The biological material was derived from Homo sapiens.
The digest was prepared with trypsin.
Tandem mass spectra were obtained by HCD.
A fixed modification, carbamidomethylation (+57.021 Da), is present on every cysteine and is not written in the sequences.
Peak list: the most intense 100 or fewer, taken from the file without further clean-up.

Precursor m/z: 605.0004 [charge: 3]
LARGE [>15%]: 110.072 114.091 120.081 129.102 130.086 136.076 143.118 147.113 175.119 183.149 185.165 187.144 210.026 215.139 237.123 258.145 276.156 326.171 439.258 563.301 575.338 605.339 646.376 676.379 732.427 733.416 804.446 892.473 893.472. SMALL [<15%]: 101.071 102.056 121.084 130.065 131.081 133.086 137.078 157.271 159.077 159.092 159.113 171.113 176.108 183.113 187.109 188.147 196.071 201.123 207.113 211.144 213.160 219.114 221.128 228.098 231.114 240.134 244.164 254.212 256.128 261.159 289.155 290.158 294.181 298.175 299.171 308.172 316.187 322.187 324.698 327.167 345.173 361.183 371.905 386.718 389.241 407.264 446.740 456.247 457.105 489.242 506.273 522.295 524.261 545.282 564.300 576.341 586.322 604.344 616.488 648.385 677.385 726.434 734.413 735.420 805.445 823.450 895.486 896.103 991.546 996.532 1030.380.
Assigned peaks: 147.113 y1, 276.156 y2, 389.241 y3, 575.338 y5, 646.376 y6, 733.416 y7, 804.446 y8, 256.128 b2, 506.273 b4, 563.301 b5, 676.379 b6, 823.450 b7, 129.102 y1-H2O, 130.086 y1-NH3, 258.145 y2-H2O, 489.242 b4-NH3, 545.282 b5-H2O, 892.473 b8-H2O, 446.740 b8-H2O 2+, 991.546 b9-H2O, 114.091 a1, 648.385 a6, 308.172 internal IHG, 102.056 imm. E, 110.072 imm. H, 120.081 imm. F, 121.084 imm. F iso1, 564.300 b5 iso1, 576.341 y5 iso1, 677.385 b6 iso1, 734.413 y7 iso1, 735.420 y7 iso2, 805.445 y8 iso1, 893.472 b8-H2O iso1
Likeliest peptide: (+42.01)-VNIHGIFSVASASVIEK (99%)
Formula: C82H133N21O25
Calculated mass: 1811.9781 Da
Intensity explained: 45%
Source protein: Heat shock 70 kDa protein 4L (HSPA4L, O95757)
Residues: 484-500
Species: Homo sapiens
Measured neutral mass: 1811.979 Da
Order not fixed by the main ion series: V1-N2, I3-H4, S8-V9, S13-V14